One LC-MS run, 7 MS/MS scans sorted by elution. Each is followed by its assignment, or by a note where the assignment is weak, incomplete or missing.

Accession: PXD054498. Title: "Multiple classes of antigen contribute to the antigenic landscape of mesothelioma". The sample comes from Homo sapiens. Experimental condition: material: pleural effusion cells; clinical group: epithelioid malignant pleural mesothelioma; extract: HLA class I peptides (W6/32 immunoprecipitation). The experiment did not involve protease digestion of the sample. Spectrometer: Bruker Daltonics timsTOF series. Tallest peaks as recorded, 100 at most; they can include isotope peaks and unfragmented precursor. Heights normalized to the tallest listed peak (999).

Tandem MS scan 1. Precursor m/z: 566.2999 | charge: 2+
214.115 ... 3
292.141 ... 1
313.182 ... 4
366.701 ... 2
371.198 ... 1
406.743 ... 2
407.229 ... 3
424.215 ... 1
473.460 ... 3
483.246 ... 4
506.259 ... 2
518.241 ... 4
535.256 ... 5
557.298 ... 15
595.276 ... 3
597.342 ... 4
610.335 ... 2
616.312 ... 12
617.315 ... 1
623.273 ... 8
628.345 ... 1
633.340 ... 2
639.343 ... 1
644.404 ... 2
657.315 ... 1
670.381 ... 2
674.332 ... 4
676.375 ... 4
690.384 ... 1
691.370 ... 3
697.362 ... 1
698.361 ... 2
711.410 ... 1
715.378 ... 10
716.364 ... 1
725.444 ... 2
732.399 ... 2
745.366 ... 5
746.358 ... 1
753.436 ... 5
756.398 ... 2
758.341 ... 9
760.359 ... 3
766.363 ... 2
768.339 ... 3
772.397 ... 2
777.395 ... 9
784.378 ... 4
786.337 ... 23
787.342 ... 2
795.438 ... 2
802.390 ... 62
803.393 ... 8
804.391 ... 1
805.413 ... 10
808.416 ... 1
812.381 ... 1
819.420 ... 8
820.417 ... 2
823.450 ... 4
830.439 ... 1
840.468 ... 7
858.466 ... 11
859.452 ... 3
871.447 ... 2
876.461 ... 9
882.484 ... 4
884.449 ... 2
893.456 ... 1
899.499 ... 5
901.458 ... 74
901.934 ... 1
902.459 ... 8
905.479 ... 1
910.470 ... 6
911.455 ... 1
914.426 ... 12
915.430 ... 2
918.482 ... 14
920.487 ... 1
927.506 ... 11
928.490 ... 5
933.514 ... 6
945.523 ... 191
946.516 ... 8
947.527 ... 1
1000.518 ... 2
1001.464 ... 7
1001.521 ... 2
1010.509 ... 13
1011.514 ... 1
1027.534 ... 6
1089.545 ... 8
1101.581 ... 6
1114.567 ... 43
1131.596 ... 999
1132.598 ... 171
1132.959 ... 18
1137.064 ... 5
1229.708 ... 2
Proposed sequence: NVVGARRSSW
Match confidence: tentative
Fragment matches:
* 1131.596 = precursor+
* 1132.598 = precursor+ M+1
* 901.458 = y8-NH3+
* 802.390 = y7-NH3+
* 557.298 = precursor-H2O++
* 918.482 = y8+
* 927.506 = b9+
* 803.393 = y7-NH3+ M+1
* 902.459 = y8-NH3+ M+1
* 819.420 = y7+
* 840.468 = b8+
* 910.470 = b9-NH3+
* 753.436 = b7+
* 535.256 = y4+
* 745.366 = y6-NH3+
* 674.332 = y5-NH3+
* 597.342 = b6+
* 823.450 = b8-NH3+
* 313.182 = b3+
* 518.241 = y4-NH3+
* 214.115 = b2+
* 691.370 = y5+
* 725.444 = a7+
* 820.417 = y7+ M+1
* 1001.521 = y9-NH3+ M+1
* 1000.518 = y9-NH3+
* 424.215 = b5-NH3+
* 804.391 = y7-NH3+ M+2
* 746.358 = y6-NH3+ M+1

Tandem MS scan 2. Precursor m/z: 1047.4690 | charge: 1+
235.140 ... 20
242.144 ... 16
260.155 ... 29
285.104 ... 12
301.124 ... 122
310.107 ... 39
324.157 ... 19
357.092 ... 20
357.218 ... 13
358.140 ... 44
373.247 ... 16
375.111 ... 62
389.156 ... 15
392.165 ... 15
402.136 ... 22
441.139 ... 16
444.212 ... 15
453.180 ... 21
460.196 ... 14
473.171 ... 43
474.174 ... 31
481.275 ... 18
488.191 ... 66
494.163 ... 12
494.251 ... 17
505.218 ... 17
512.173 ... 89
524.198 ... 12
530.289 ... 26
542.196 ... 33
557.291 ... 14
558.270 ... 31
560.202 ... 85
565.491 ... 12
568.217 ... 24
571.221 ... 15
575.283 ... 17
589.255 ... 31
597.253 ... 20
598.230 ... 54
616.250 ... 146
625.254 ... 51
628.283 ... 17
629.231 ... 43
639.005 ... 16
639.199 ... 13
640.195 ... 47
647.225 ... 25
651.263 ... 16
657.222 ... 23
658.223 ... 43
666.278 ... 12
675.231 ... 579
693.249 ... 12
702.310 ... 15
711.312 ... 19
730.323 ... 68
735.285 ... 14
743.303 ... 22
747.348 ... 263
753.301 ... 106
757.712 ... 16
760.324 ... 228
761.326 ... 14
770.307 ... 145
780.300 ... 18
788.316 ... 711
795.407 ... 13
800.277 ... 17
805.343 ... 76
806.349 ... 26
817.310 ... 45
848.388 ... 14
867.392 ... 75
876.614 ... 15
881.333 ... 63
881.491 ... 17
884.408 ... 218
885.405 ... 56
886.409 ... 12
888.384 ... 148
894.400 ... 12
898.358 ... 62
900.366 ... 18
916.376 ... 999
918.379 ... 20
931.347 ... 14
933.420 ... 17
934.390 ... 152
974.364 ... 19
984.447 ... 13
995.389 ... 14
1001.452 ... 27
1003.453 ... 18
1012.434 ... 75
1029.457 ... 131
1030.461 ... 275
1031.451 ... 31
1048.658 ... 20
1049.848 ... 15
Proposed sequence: YHGDSDLQL
Match confidence: confident
Fragment matches:
* 916.376 = b8+
* 788.316 = b7+
* 675.231 = b6+
* 1030.461 = precursor-NH3+
* 747.348 = y7+
* 760.324 = a7+
* 884.408 = y8+
* 888.384 = a8+
* 770.307 = b7-H2O+
* 1029.457 = precursor-H2O+
* 301.124 = b2+
* 560.202 = b5+
* 867.392 = y8-NH3+
* 730.323 = y7-NH3+
* 898.358 = b8-H2O+
* 375.111 = GDSD internal
* 885.405 = y8+ M+1
* 358.140 = b3+
* 473.171 = b4+
* 310.107 = HGD internal
* 542.196 = b5-H2O+
* 558.270 = y5-NH3+
* 1031.451 = precursor-NH3+ M+1
* 260.155 = y2+
* 647.225 = a6+
* 657.222 = b6-H2O+
* 575.283 = y5+
* 242.144 = y2-H2O+
* 373.247 = y3+
* 557.291 = y5-H2O+
* 761.326 = a7+ M+1
* 886.409 = y8+ M+2

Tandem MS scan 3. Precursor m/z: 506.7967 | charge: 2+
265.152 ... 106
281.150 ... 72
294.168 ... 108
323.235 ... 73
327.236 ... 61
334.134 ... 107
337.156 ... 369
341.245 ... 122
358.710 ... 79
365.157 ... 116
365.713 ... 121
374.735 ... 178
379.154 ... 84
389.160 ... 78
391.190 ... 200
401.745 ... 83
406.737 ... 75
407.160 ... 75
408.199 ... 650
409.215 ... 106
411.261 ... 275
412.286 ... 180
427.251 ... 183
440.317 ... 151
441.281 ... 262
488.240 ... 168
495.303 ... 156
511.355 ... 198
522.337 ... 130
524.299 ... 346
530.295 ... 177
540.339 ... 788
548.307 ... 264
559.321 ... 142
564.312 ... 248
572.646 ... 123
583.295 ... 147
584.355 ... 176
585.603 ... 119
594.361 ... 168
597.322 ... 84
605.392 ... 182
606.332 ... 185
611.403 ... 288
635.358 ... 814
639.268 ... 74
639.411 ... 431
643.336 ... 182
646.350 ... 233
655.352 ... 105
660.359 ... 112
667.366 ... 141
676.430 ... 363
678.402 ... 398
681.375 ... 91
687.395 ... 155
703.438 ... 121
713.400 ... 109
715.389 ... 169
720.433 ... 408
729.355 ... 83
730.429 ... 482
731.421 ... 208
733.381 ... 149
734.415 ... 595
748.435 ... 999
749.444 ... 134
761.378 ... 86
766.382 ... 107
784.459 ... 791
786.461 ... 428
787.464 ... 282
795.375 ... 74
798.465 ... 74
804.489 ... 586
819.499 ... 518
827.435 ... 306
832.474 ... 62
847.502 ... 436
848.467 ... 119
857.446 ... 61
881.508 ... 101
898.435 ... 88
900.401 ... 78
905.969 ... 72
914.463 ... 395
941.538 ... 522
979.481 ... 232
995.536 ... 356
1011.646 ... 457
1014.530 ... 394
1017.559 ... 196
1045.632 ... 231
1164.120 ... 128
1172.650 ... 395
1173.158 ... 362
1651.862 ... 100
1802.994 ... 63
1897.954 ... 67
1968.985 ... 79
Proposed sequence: AHQAVKIVF
Match confidence: confident
Fragment matches:
* 748.435 = b7+
* 635.358 = b6+
* 408.199 = b4+
* 804.489 = y7+
* 941.538 = y8+
* 819.499 = a8+
* 730.429 = b7-H2O+
* 847.502 = b8+
* 720.433 = a7+
* 337.156 = b3+
* 676.430 = y6+
* 731.421 = b7-NH3+
* 605.392 = y5+
* 412.286 = AVKI internal
* 440.317 = VKIV internal
* 749.444 = b7+ M+1
* 341.245 = VKI internal
* 365.713 = b7-H2O++
* 265.152 = y2+

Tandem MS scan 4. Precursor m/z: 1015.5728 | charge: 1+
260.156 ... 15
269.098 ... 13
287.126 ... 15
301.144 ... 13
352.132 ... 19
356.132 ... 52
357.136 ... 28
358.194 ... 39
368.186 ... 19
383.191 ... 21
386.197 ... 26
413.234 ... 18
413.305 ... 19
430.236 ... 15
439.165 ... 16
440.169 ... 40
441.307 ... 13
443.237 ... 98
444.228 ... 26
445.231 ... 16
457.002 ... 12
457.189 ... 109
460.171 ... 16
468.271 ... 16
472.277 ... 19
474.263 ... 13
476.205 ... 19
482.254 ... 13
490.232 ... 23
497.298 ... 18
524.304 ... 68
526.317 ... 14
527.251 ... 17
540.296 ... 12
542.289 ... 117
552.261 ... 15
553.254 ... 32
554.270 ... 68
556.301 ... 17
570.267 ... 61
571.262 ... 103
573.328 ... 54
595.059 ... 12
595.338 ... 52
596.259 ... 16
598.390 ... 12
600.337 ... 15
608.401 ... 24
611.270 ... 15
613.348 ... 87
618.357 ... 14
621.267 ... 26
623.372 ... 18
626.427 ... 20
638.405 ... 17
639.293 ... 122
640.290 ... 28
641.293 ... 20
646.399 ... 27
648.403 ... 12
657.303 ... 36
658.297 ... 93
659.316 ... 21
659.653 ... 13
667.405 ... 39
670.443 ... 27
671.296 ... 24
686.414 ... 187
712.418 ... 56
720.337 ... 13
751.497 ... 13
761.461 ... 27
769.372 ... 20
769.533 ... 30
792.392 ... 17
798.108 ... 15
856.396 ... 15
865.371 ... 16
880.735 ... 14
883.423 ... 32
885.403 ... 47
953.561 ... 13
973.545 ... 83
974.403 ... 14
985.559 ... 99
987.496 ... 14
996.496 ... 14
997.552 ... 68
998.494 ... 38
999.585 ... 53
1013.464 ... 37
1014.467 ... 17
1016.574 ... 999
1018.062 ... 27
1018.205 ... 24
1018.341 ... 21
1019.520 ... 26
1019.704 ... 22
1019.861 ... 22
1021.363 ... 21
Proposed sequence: SIELVAVER
Match confidence: confident
Fragment matches:
* 686.414 = y6+
* 613.348 = b6+
* 997.552 = precursor-H2O+
* 524.304 = b5-H2O+
* 712.418 = b7+
* 573.328 = y5+
* 595.338 = b6-H2O+
* 413.234 = ELVA internal
* 556.301 = y5-NH3+
* 474.263 = y4+

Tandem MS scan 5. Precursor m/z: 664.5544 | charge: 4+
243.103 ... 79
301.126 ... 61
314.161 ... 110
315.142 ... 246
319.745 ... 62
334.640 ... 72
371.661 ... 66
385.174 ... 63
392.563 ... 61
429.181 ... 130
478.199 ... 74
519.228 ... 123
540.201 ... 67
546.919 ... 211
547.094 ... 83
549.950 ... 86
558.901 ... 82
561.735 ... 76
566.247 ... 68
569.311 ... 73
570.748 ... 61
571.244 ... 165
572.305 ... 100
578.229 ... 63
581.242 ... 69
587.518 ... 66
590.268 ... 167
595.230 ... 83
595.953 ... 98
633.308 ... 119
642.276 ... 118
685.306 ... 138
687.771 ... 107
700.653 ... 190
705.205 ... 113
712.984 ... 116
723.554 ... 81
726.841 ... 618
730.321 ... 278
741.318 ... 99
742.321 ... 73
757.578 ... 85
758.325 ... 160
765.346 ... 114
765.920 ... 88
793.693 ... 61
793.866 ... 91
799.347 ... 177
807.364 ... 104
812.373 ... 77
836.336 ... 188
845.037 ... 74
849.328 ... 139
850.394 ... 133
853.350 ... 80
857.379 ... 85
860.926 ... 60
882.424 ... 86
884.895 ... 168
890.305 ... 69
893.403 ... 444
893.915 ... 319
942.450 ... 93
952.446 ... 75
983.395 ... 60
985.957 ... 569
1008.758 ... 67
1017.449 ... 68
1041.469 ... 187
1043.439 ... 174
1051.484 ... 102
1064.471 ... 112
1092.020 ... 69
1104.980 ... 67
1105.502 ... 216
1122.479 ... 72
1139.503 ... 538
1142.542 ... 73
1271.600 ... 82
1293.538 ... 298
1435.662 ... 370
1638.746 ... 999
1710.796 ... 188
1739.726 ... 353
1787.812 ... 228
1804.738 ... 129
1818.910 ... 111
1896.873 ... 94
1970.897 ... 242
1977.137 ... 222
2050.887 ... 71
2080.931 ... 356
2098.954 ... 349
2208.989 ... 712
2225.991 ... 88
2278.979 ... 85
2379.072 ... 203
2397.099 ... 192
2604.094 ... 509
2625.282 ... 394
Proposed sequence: NQWQQGQFWGQKPWSQHYHQG
Match confidence: confident
Fragment matches:
* 1638.746 = y13+
* 2208.989 = y18-H2O+
* 726.841 = y12++
* 985.957 = y16++
* 1139.503 = y9+
* 893.403 = y14++
* 1435.662 = y12-NH3+
* 2080.931 = y17-H2O+
* 2098.954 = y17+
* 893.915 = y14++ M+1
* 315.142 = QW internal
* 1970.897 = y16+
* 1105.502 = y18-NH3++
* 546.919 = y13+++
* 1041.469 = y17-NH3++
* 799.347 = PWSQHY internal
* 884.895 = y14-NH3++
* 685.306 = b5+
* 429.181 = b3+
* 519.228 = GQFW internal
* 807.364 = b13++
* 595.953 = y14+++
* 1896.873 = y15-NH3+
* 853.350 = b7-NH3+
* 243.103 = b2+
* 561.735 = y9-NH3++
* 1122.479 = y9-NH3+
* 566.247 = QHYH internal
* 1017.449 = b8+
* 1104.980 = y18-H2O++
* 540.201 = b4-NH3+
* 385.174 = y6++
* 301.126 = HY internal

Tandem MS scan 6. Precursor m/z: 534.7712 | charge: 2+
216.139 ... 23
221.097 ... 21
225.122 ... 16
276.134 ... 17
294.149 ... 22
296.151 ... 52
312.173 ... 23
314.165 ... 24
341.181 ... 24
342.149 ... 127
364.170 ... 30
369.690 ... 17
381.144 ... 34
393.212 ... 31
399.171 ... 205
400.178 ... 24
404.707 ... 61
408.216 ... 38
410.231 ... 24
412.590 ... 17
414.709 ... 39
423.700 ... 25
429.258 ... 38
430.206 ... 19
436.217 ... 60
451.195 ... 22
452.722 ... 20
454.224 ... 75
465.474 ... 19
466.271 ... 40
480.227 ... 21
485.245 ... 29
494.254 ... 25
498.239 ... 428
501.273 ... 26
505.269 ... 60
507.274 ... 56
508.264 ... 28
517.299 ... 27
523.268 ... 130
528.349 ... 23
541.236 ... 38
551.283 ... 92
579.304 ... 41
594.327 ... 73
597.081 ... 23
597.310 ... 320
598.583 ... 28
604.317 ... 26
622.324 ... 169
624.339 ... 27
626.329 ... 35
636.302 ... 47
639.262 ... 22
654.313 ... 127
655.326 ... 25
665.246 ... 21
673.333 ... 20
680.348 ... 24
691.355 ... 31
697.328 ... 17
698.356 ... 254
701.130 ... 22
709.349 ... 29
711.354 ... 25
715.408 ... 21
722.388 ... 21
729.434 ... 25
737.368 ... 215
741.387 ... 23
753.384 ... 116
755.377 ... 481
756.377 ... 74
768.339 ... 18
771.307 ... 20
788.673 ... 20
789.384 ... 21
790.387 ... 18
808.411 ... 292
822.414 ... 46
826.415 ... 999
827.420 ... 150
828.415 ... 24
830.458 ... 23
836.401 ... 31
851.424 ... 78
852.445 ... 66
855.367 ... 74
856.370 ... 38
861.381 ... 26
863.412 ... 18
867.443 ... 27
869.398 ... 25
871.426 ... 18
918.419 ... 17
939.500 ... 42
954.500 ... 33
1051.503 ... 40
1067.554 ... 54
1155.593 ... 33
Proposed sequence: EIAGTVVGHW
Match confidence: confident
Fragment matches:
* 826.415 = y8+
* 755.377 = y7+
* 498.239 = y4+
* 597.310 = y5+
* 808.411 = y8-H2O+
* 698.356 = y6+
* 737.368 = y7-H2O+
* 399.171 = y3+
* 827.420 = y8+ M+1
* 342.149 = y2+
* 454.224 = b5-H2O+
* 756.377 = y7+ M+1
* 404.707 = y8-H2O++
* 296.151 = b3-H2O+
* 939.500 = y9+
* 828.415 = y8+ M+2
* 400.178 = y3+ M+1
* 680.348 = y6-H2O+
* 314.165 = b3+
* 294.149 = VGH internal
* 480.227 = y4-H2O+
* 225.122 = b2-H2O+

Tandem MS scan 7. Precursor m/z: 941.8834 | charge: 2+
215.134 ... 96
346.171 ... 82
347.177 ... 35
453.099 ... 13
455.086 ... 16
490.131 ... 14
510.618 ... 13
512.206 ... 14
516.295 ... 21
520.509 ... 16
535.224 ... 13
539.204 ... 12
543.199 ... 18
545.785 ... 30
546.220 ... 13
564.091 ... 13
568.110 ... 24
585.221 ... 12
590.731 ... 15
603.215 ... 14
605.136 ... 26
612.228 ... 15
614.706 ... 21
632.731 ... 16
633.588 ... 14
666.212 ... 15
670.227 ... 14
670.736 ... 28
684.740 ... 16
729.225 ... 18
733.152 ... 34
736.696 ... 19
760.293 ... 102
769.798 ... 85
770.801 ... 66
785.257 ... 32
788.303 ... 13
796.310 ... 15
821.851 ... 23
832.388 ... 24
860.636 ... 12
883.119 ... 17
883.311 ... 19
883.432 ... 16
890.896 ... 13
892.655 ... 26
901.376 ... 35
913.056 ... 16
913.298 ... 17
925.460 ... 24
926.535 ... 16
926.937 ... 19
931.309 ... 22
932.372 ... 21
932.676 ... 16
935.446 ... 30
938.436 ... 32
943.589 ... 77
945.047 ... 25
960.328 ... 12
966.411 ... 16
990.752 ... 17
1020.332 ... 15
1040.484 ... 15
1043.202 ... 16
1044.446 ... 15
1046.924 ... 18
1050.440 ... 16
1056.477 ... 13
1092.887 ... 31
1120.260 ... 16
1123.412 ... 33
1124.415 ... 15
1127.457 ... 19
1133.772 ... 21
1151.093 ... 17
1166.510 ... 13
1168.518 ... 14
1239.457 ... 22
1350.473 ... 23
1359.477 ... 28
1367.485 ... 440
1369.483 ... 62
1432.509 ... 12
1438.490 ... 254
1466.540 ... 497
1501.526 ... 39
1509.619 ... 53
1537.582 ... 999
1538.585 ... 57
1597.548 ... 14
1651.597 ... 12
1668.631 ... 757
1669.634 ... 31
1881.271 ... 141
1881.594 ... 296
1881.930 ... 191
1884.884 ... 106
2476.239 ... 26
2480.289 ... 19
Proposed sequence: DEEEGRDEYDEVAMPV
Match confidence: fairly confident
Fragment matches:
* 1537.582 = b13+
* 1668.631 = b14+
* 1466.540 = b12+
* 1367.485 = b11+
* 760.293 = b13-H2O++
* 215.134 = y2+
* 346.171 = y3+
* 1538.585 = b13+ M+1
* 1509.619 = y13+
* 347.177 = y3+ M+1
* 1123.412 = b9+
* 1669.634 = b14+ M+1
* 1350.473 = b11-NH3+
* 516.295 = y5+
* 883.311 = b15++
* 1124.415 = b9+ M+1
* 960.328 = b8+
* 1651.597 = b14-NH3+